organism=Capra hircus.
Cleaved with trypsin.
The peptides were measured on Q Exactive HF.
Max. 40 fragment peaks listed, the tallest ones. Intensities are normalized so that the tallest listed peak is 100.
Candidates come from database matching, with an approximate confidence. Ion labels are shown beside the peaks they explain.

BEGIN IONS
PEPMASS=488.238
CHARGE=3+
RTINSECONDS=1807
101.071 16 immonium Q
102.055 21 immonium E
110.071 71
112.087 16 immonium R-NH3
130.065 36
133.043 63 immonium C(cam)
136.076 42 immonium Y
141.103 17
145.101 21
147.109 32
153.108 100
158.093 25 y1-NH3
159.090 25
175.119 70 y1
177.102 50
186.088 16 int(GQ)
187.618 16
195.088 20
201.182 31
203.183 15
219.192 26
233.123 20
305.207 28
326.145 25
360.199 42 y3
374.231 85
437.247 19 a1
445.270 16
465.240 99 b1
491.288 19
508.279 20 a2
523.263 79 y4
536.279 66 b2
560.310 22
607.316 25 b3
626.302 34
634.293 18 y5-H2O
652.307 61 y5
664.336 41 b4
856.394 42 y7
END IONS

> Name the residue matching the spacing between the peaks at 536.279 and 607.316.
Subtraction gives 71.037, which matches the residue mass of alanine (A) (71.037).

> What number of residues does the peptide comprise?
Residues: 10.

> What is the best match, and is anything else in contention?
(itraq8)-C(cam)AAGFEYGQR (99%)